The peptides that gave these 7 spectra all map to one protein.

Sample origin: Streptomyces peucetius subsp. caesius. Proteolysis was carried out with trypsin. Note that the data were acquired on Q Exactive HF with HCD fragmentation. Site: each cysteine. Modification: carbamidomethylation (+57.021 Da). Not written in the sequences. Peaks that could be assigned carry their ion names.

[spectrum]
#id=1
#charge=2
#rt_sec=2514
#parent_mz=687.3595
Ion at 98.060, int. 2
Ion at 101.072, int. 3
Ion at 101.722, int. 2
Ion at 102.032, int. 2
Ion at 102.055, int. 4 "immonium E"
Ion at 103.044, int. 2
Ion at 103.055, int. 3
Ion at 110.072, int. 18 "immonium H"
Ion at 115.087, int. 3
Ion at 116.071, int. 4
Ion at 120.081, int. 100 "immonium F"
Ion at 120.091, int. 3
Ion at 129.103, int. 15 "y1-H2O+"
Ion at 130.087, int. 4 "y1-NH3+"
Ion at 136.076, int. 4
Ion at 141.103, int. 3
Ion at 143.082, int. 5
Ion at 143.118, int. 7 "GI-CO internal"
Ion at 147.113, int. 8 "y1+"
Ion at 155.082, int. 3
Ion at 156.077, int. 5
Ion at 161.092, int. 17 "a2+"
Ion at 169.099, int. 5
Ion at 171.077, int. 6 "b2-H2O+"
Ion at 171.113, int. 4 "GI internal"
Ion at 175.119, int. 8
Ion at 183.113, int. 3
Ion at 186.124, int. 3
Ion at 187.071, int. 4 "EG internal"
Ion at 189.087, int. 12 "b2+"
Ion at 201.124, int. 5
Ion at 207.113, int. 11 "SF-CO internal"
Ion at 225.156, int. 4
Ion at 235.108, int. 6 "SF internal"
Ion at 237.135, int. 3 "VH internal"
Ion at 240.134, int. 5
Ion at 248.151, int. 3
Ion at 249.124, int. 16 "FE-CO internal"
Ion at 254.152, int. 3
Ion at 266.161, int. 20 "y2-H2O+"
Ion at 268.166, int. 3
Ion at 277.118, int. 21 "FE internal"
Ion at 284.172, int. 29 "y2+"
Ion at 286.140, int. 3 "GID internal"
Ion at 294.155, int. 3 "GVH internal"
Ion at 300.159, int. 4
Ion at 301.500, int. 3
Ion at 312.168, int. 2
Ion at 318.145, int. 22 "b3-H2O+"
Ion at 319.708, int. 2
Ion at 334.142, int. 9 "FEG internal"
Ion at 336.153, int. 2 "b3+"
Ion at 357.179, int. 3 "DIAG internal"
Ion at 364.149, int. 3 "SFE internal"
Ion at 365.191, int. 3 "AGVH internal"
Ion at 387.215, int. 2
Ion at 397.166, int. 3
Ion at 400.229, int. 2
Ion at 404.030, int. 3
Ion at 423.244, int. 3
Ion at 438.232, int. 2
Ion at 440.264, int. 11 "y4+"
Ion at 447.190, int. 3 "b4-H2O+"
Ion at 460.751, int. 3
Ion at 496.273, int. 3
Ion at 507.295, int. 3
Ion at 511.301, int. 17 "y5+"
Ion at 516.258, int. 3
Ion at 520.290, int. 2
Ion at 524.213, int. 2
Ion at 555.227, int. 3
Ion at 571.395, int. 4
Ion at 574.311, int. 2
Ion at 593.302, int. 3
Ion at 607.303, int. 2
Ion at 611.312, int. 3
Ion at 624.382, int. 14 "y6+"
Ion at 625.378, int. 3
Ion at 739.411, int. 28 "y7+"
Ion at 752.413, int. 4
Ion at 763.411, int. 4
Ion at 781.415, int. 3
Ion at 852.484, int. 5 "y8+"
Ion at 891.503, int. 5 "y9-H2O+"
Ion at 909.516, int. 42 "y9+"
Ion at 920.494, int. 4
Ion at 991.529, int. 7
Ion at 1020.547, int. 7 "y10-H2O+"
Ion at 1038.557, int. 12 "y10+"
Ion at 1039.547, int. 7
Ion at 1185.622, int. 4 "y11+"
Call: TSFEGIDIAGVHK, 0.99

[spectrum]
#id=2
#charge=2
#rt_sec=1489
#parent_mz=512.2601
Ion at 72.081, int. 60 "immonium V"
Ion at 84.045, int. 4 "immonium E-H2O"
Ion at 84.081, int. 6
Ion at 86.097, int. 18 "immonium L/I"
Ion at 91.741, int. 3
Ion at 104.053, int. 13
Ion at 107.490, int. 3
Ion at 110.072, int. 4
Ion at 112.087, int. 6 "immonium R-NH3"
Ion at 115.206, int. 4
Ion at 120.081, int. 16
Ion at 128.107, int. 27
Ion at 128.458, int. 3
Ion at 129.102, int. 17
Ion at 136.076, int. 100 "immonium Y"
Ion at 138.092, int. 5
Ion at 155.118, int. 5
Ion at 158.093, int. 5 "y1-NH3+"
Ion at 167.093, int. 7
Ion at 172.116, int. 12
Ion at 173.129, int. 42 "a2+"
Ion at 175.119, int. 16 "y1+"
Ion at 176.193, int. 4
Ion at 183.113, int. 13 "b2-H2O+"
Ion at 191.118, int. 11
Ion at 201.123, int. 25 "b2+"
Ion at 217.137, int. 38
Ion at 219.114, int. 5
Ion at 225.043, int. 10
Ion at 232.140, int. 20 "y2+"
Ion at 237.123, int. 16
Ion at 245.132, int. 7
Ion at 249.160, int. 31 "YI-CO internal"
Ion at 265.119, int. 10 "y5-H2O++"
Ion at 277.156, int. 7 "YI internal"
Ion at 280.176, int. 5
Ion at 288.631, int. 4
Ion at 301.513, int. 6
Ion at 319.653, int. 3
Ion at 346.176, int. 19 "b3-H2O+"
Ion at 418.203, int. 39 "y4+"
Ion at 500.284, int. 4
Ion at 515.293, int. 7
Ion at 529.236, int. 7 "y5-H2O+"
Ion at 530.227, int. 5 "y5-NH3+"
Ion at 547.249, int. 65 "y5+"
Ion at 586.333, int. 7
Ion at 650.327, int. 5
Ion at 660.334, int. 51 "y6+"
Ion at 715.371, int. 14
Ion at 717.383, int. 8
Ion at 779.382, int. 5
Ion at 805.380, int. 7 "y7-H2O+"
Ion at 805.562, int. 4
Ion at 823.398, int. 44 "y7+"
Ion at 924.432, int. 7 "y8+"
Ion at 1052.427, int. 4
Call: VTYIEGEGR, 0.99

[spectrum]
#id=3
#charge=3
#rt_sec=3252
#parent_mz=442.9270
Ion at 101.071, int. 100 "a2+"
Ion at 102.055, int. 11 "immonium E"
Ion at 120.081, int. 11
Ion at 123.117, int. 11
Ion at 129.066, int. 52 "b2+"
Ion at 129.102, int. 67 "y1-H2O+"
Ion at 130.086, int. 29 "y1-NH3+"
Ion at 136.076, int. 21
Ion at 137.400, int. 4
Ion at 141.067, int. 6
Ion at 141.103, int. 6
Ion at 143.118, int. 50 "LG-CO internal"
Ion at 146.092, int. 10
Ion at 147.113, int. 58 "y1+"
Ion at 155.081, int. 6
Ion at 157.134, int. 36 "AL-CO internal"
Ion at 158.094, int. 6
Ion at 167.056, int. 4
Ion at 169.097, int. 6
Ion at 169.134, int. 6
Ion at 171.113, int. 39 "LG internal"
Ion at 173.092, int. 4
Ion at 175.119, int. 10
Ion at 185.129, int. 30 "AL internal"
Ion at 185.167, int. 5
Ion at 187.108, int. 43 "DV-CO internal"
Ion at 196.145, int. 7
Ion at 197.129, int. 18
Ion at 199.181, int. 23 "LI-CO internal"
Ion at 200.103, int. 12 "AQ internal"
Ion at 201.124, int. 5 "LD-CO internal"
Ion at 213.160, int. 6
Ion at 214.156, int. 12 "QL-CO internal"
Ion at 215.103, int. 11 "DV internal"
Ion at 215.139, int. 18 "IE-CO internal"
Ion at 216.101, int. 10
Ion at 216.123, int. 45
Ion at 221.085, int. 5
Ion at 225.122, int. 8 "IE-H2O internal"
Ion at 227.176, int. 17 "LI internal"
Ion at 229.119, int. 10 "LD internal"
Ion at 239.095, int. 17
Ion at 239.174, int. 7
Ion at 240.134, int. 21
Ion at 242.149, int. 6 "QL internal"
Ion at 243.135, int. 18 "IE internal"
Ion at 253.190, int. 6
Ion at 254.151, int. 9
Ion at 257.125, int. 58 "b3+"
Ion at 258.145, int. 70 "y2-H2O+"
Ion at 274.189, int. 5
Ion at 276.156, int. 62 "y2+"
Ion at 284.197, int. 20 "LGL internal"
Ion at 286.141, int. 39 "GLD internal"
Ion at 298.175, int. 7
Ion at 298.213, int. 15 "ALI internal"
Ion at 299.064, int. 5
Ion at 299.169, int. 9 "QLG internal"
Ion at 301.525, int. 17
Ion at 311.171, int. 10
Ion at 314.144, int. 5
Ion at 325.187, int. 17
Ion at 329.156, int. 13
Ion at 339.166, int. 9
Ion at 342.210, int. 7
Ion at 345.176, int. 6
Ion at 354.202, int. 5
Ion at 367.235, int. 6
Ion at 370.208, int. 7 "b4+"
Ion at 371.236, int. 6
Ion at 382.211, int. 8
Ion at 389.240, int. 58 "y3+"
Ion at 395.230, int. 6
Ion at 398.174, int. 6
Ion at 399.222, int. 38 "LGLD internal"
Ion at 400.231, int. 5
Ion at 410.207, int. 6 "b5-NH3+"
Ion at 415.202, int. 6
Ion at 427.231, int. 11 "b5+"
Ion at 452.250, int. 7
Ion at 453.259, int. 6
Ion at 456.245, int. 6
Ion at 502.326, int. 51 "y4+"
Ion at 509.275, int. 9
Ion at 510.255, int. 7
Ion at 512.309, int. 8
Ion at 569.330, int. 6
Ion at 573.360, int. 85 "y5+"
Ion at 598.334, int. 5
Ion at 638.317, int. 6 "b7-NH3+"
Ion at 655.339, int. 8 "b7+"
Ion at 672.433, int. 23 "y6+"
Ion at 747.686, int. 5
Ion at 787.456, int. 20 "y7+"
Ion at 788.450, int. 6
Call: GAQLGLDVALIEK, 0.99

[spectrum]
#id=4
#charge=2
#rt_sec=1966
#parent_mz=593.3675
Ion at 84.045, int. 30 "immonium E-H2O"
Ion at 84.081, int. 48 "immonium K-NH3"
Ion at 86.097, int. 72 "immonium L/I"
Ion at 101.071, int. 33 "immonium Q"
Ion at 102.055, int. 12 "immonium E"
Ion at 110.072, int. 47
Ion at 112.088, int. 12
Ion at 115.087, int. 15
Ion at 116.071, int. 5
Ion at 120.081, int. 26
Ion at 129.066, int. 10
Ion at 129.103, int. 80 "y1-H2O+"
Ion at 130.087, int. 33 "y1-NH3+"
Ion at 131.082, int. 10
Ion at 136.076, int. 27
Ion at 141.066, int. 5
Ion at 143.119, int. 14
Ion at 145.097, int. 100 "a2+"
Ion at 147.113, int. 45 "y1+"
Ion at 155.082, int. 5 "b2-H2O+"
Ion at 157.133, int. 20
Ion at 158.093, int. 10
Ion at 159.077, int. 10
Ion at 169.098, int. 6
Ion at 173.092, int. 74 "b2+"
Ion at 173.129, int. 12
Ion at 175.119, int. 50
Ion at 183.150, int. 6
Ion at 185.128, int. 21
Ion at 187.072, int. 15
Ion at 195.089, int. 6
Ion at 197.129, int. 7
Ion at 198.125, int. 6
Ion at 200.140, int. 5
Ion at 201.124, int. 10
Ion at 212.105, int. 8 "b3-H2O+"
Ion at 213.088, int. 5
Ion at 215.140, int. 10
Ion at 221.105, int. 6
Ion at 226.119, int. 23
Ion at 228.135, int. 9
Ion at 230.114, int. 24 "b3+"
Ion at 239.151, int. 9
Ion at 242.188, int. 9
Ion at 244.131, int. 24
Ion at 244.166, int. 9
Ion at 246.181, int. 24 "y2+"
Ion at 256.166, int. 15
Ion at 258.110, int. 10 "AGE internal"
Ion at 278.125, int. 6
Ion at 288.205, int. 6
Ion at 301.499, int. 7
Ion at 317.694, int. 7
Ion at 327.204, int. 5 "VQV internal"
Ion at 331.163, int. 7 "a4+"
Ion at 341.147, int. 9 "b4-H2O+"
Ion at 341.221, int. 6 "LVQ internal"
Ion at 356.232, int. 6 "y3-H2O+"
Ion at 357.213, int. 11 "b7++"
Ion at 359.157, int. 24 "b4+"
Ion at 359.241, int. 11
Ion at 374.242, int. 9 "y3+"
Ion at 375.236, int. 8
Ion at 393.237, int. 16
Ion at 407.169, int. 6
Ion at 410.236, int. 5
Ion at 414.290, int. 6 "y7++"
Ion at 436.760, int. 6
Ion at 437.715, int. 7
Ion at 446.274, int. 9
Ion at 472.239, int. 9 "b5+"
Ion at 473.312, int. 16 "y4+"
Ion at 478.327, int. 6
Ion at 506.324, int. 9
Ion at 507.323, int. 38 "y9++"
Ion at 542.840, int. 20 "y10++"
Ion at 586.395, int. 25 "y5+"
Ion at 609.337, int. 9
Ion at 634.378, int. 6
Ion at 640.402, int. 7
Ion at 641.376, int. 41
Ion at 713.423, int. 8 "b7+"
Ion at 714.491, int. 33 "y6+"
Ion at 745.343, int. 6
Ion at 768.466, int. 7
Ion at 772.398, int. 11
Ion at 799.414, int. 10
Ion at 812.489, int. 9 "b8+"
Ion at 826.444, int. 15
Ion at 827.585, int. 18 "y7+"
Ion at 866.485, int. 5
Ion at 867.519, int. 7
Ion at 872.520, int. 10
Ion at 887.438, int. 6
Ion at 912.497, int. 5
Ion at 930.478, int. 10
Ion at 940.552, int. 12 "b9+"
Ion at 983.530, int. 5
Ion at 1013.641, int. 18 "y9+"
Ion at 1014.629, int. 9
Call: TAGEIKLVQVK, 0.99

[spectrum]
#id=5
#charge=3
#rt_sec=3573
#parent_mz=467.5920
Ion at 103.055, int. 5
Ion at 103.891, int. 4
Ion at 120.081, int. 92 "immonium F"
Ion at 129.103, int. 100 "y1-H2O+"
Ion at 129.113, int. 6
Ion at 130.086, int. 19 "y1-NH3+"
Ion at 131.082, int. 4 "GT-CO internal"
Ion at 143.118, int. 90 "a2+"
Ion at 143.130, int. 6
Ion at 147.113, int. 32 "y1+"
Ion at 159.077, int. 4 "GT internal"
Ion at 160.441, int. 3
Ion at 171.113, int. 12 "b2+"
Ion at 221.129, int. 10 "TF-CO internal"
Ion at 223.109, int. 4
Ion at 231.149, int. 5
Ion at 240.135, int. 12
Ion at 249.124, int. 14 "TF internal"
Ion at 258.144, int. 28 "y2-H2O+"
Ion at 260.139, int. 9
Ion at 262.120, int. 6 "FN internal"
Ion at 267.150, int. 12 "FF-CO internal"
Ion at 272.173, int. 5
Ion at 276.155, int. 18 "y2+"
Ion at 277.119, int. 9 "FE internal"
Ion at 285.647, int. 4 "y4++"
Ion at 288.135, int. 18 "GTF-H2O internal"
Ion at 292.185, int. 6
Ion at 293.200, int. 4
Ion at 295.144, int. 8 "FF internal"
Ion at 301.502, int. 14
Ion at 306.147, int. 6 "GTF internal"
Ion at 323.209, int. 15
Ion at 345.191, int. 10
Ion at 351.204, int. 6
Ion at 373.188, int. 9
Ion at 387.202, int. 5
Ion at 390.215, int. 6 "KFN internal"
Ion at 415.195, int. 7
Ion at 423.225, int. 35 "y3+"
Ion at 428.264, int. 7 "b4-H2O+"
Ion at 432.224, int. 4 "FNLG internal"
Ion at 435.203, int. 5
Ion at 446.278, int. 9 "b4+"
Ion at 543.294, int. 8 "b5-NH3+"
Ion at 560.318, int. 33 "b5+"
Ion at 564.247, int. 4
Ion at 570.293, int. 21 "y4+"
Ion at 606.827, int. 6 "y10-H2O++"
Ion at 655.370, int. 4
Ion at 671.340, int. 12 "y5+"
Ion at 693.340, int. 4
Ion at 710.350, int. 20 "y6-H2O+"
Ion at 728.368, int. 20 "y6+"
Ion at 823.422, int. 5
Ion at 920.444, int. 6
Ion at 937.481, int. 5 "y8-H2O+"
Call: GIKFNLGTFFEK, 0.99

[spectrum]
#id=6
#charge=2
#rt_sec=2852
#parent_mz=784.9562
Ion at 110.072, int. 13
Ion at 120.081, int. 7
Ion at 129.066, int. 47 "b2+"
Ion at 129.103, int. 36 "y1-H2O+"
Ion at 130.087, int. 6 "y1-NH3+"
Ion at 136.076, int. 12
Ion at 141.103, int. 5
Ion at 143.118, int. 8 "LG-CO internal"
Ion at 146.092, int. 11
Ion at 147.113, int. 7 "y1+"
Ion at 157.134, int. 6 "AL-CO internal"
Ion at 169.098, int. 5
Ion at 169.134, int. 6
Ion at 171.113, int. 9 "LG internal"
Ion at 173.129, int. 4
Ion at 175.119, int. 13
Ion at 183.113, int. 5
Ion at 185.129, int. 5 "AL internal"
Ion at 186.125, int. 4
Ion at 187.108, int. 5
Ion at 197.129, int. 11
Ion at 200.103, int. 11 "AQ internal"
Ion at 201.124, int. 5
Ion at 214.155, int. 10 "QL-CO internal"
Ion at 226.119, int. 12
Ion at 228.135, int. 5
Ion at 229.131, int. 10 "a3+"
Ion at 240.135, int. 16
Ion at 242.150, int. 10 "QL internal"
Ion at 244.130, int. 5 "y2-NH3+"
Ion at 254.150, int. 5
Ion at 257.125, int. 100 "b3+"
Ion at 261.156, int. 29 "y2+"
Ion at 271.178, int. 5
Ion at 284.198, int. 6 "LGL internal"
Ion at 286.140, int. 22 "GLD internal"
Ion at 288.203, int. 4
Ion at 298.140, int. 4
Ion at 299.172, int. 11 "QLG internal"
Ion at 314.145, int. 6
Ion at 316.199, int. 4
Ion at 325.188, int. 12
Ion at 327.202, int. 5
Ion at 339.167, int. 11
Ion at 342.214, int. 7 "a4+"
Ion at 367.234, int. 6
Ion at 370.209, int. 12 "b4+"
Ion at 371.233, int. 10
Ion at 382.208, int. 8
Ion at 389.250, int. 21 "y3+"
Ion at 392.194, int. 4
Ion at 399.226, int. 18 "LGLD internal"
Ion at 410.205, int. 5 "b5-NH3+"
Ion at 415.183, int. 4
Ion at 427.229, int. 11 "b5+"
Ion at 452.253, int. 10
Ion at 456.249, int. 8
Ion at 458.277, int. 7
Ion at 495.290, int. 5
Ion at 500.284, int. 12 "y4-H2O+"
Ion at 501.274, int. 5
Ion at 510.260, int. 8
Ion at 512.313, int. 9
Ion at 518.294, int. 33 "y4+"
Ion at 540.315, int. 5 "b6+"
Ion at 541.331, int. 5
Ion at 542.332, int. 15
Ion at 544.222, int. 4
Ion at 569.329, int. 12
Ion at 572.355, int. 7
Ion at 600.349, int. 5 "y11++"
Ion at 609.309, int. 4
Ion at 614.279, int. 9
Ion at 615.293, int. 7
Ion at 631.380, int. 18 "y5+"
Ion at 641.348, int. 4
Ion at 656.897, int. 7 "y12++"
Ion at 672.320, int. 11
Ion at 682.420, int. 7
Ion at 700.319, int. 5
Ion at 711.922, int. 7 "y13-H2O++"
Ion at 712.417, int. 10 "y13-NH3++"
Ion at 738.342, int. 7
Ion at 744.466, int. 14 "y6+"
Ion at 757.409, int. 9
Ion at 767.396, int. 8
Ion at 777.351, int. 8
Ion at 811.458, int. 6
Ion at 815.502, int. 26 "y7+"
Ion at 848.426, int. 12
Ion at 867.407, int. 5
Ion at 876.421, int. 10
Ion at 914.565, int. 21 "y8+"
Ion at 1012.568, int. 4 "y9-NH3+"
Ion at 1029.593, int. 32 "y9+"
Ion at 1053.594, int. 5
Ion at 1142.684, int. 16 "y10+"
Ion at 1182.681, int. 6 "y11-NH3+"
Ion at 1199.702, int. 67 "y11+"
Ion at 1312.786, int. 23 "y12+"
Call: GAQLGLDVALIEKNK, 0.99

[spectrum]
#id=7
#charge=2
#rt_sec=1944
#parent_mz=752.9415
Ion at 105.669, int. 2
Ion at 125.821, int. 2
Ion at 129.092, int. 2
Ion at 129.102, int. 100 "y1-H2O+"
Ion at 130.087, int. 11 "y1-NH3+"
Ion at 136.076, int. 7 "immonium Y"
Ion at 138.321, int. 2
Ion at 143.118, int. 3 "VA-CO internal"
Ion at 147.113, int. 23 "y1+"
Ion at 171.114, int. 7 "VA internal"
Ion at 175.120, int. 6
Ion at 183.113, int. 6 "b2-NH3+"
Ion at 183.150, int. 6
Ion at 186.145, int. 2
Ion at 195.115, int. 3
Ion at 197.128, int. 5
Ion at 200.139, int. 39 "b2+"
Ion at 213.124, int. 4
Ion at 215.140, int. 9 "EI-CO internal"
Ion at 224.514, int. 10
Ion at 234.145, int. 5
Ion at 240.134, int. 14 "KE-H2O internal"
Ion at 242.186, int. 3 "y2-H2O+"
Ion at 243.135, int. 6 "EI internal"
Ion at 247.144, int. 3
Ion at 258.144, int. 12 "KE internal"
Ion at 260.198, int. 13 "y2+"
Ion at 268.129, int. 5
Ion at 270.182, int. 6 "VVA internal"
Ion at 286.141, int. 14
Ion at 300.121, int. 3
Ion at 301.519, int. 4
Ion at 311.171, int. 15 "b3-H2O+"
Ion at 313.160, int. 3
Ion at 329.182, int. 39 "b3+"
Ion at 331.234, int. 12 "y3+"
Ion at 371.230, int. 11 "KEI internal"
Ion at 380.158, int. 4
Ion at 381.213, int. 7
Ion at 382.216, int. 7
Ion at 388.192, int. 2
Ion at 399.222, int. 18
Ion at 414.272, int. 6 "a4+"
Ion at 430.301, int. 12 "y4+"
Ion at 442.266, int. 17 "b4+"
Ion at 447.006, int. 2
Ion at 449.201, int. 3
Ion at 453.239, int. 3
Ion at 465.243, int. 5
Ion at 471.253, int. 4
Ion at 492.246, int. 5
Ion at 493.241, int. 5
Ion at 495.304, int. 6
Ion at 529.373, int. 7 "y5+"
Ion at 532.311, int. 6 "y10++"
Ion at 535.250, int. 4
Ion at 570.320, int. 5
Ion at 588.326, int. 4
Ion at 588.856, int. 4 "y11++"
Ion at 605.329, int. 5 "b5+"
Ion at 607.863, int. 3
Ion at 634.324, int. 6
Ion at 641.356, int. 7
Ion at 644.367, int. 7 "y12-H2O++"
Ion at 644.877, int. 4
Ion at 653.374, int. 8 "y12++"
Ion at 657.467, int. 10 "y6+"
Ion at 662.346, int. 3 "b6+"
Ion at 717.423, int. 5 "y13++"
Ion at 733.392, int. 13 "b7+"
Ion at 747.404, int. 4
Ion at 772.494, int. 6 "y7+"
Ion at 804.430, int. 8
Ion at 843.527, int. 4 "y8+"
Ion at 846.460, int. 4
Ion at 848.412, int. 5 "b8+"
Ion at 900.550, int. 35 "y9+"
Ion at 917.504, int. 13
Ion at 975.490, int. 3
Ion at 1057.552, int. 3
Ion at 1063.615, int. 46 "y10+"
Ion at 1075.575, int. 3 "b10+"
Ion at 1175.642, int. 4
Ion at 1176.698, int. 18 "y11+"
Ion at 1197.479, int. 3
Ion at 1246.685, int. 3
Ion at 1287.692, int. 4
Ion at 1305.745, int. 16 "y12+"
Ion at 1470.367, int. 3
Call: AKEIYGADKVVALK, 0.99

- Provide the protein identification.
  Dihydrolipoyl dehydrogenase (lpdA, A0ABY6I409).

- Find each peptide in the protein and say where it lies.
  GAQLGLDVALIEK (27-39), GAQLGLDVALIEKNK (27-41), TSFEGIDIAGVHK (77-89), VTYIEGEGR (111-119), GIKFNLGTFFEK (227-238), AKEIYGADKVVALK (361-374), TAGEIKLVQVK (388-398).

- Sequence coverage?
  The covered part amounts to 74 of 462 residues (16%).